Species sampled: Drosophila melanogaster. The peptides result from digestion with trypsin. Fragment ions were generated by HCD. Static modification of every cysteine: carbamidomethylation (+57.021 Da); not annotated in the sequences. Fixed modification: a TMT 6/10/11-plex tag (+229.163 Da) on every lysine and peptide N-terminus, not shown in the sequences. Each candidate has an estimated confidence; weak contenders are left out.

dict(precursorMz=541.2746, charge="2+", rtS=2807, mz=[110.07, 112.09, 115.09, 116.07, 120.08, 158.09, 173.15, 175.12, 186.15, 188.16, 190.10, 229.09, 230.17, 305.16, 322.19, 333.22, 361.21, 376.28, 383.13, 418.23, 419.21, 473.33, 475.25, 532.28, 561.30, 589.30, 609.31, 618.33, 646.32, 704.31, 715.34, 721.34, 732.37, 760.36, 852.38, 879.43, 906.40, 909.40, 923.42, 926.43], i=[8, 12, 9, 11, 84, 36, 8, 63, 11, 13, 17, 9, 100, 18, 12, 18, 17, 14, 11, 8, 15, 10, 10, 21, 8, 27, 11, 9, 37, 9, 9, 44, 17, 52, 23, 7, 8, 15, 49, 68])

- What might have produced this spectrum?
  MGGGGGNFR
Match probability: 99%

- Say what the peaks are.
    175.12 y1
  322.19 y2
  721.34 y8
  361.21 b1
  418.23 b2
  475.25 b3
  532.28 b4
  589.30 b5
  646.32 b6
  760.36 b7
  158.09 y1-NH3
  305.16 y2-NH3
  419.21 y3-NH3
  704.31 y8-NH3
  333.22 a1
  561.30 a5
  618.33 a6
  732.37 a7
  229.09 internal GGN
  112.09 Imm-R-NH3
  120.08 Imm-F
  230.17 tag ion

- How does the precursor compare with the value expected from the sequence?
  The m/z should be 541.2742 in theory, so the error is +0.8 ppm.

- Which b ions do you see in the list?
  b1, b2, b3, b4, b5, b6 and b7.

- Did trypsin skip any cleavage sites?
  Zero.